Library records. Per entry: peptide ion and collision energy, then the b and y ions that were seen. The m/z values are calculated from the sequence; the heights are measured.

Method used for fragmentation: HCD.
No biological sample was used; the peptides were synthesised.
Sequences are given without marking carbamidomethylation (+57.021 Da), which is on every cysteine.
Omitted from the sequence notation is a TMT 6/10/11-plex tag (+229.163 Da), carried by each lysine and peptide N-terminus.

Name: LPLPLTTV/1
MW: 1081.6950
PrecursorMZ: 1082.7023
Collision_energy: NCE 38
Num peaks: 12
219.134 4 y2
320.182 6 y3
343.254 100 b1
440.307 40 b2
530.318 22 y5
553.391 48 b3
643.403 2 y6
650.444 2 b4
740.455 2 y7
763.528 6 b5
864.576 2 b6
965.623 1 b7

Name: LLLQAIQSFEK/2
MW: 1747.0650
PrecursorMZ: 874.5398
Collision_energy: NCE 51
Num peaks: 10
343.254 100 b1
376.276 13 y1
456.338 63 b2
505.318 5 y2
569.422 27 b3
652.387 3 y3
697.481 22 b4
739.419 3 y4
768.518 7 b5
867.477 1 y5

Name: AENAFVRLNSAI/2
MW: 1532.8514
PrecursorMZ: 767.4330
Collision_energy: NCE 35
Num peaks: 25
132.102 10 y1
203.139 9 y2
290.171 4 y3
301.207 56 b1
404.214 2 y4
430.250 54 b2
495.790 4 y9++
509.288 63 b7++
517.298 3 y5
544.293 37 b3
565.830 8 b8++
615.330 67 b4
622.851 32 b9++
666.367 40 b10++
673.399 15 y6
701.886 61 b11++
762.398 100 b5
772.468 10 y7
861.467 42 b6
919.536 15 y8
990.573 17 y9
1017.568 2 b7
1104.616 30 y10
1233.659 20 y11
1244.695 5 b9

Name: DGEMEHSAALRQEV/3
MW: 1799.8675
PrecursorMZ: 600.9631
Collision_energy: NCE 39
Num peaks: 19
118.086 5 y1
345.197 13 b1
375.187 2 y3
402.219 11 b2
464.705 26 b6++
505.773 4 y9++
508.221 13 b7++
531.261 100 b3
543.740 5 b8++
579.258 7 b9++
635.814 1 y11++
644.373 8 y5
662.302 51 b4
715.410 17 y6
786.447 29 y7
791.344 67 b5
873.479 49 y8
1010.538 6 y9
1139.580 1 y10